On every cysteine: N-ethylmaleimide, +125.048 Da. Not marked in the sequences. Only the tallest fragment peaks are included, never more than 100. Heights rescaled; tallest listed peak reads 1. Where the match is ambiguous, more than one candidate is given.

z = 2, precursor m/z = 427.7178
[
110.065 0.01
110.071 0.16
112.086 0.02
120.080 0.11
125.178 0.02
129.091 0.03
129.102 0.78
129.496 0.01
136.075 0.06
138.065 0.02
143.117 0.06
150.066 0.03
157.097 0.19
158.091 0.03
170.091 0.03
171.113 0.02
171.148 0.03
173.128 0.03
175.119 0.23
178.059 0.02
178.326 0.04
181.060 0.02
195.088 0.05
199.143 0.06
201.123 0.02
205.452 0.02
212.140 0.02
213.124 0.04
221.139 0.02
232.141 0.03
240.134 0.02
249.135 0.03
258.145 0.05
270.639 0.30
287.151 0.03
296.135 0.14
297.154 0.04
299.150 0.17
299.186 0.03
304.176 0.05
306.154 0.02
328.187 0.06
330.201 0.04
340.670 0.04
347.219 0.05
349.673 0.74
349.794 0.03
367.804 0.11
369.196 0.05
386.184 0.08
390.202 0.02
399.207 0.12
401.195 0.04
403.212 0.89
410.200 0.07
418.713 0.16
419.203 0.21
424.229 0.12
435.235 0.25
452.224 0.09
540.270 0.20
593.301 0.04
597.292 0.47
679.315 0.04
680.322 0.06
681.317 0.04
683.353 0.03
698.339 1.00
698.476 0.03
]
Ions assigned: 175.119 (y1 +R); 403.212 (y3 +PM); 540.270 (y4 +H); 270.639 (y4^2+); 597.292 (y5 +G); 299.150 (y5^2+); 698.339 (y6 +T); 349.673 (y6^2+); 399.207 (y7^2+ +V); 157.097 (b2 +GV); 258.145 (b3 +T); 452.224 (b5 +GH); 680.322 (b7 +PM); 158.091 (y1-17); 386.184 (y3-17); 681.317 (y6-17); 340.670 (y6-18^2+); 390.202 (y7-18^2+); 240.134 (b3-18); 297.154 (b4-18); 129.102 (a2); 424.229 (a5); 418.713 (precursor-18^2+); 419.203 (precursor-17^2+); 173.128 (internal VT-28); 195.088 (internal GH); 201.123 (internal VT); 296.135 (internal TGH); 110.071 (imm H); 112.086 (imm R-17)
Best hit: GVTGHPMR
Confidence: secure
PTMs: none
Precursor mass error: -2.1 ppm
Cleavage: one end was not made by the enzyme
Stretches of unproven order: P6-M7

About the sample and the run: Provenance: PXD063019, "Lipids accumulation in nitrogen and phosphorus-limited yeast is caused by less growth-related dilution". Species listed for the study: Yarrowia lipolytica and Rhodotorula toruloides. Conditions of this sample: strain: IFO0880; material: cells; method: label-free data-dependent acquisition, Orbitrap Fusion Lumos. The digesting enzyme was trypsin. Ions fragmented via HCD.